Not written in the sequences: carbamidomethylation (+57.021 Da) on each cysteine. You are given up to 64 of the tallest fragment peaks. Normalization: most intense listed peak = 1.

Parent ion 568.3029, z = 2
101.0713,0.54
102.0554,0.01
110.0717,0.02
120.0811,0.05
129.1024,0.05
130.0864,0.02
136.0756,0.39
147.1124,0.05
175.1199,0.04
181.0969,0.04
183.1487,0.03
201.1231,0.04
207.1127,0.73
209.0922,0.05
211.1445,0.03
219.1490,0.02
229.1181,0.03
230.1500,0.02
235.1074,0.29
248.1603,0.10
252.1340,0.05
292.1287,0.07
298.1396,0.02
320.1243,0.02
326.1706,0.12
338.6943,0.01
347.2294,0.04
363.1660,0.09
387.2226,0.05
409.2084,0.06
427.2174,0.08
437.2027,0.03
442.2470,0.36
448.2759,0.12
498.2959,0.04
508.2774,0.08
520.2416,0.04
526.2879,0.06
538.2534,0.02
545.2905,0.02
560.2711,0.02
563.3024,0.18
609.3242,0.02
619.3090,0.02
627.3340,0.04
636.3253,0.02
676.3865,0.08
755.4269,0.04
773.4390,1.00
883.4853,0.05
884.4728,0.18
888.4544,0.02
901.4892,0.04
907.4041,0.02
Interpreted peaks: y1 +K at 147.1124, y2 +T at 248.1603, y3 +V at 347.2294, y4 +T at 448.2759, y5 +D at 563.3024, y6 +I at 676.3865, y6^2+ at 338.6943, y7 +P at 773.4390, y7^2+ at 387.2226, y8 +Q at 901.4892, b2 +AY at 235.1074, b3 +Q at 363.1660, y1-18 at 129.1024, y1-17 at 130.0864, y2-18 at 230.1500, y5-18 at 545.2905, y7-18 at 755.4269, y8-18 at 883.4853, y8-17 at 884.4728, y8-18^2+ at 442.2470, a2 at 207.1127, internal PI-28 at 183.1487, internal TV at 201.1231, internal PI at 211.1445, internal ID at 229.1181, internal YQ at 292.1287, internal PID at 326.1706, internal PIDT at 427.2174, internal PIDTV at 526.2879, internal PIDTVT at 627.3340, imm Q at 101.0713, imm Y at 136.0756
ID: AYQPIDTVTK (confidence 0.99)
Chemical formula: C51H82N12O17; Monoisotopic mass: 1134.5921 Da; Precursor mass error: -0.7 ppm; Cleavages seen: 8 of 9; From protein: Alveolin domain containing intermediate filament IMC1 (BN1205_024030, A0A0F7V263); Taxon: Toxoplasma gondii; Measured neutral mass: 1134.591 Da; Specificity: one end was not made by the enzyme; Stretches of unproven order: A1-Y2

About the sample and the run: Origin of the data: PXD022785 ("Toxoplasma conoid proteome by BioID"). The specimen is from Toxoplasma gondii RH. The study sought to identify conoid-associated proteins in Toxoplasma gondii tachyzoites by proximity biotinylation (BioID). Three apical bait proteins (SAS6L, RNG2, MORN3) were fused to the biotin ligase BirA*, and streptavidin-enriched proteins were compared with those from the untagged parental line by label-free spectral counting. Sample conditions: strain: RH Δku80 TATi; material: tachyzoites; treatment: biotin; dose: 150 µM; time: 24 h; medium: ED1 medium in human foreskin fibroblasts; extract: streptavidin pulldown. The proteins underwent trypsin digestion. MS used: Q Exactive.